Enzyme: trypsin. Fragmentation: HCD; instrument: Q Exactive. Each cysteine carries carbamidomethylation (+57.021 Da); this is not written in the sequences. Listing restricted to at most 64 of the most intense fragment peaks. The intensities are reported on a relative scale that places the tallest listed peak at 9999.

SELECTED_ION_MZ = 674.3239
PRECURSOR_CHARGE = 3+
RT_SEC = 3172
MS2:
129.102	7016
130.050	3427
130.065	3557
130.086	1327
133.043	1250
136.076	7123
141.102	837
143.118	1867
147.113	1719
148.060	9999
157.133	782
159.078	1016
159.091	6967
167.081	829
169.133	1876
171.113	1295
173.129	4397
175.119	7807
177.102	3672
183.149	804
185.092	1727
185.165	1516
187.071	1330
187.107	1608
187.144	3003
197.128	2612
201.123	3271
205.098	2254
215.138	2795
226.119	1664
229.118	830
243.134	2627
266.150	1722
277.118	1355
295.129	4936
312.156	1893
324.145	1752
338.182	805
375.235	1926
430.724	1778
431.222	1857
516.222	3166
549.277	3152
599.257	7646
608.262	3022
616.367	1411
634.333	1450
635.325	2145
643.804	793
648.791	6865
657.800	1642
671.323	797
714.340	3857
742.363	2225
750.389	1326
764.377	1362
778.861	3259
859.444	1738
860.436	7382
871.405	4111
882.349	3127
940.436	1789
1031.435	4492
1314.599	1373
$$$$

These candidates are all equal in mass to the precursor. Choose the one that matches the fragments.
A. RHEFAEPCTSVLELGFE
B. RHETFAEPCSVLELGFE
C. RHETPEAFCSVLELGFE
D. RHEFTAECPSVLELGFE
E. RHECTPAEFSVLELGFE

Choice D (RHEFTAECPSVLELGFE). The b and y ion matches total 7 for A, 10 for B, 7 for C, 12 for D and 7 for E.

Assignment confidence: 99%
Peak labels:
130.050,y1-H2O+
133.043,C(cam) immonium
148.060,y1+
277.118,y2-H2O+
295.129,y2+
516.222,b8++
599.257,b10-H2O++
608.262,b10++
648.791,b11-H2O++
657.800,b11++
671.323,b5+
714.340,b12++
742.363,b6+
778.861,b13++
871.405,b7+
1031.435,b8+
1314.599,b11+